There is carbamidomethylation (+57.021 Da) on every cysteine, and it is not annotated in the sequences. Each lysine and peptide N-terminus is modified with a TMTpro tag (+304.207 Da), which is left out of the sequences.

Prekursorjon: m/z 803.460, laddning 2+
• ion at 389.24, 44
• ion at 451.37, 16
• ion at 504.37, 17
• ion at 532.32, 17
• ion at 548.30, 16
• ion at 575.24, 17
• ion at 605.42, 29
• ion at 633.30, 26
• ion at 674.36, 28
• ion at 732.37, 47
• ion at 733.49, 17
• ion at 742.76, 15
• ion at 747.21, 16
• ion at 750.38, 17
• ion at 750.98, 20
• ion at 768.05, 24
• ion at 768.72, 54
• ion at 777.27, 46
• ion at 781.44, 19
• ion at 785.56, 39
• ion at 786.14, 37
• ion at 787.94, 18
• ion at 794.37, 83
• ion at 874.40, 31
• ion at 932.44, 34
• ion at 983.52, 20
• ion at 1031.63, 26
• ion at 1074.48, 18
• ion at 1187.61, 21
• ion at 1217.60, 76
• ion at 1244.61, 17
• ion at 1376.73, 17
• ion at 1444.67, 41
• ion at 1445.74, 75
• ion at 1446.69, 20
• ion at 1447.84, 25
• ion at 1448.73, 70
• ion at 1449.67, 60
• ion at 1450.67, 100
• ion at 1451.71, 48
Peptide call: GGLTVAEVADTLR
ID confidence: 0.99
Explained intensity: 40% | Cleavages seen: 8 of 12 | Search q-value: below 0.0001 | Protein match: Phosphodiester glycosidase domain-containing protein (KY5_0768, A0A291Q2S0) | Location: 359-371
Explained peaks: 389.24: y3, 504.37: a3 or y4, 532.32: b3, 575.24: y5, 605.42: a4, 633.30: b4, 674.36: y6, 732.37: b5, 733.49: b5 isotope, 794.37: prec-H2O++, 874.40: y8, 932.44: b7, 1031.63: b8, 1074.48: y10, 1187.61: y11, 1217.60: b10, 1244.61: y12

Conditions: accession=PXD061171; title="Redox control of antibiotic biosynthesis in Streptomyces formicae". Sample organism: Streptomyces formicae. Recorded for this sample: material: whole-cell biomass; medium: SFM agar; time: 5 days growth. Proteolysis: trypsin. Measured on Orbitrap Eclipse (CID). MS2 resolution: low (0.5 m/z tolerance).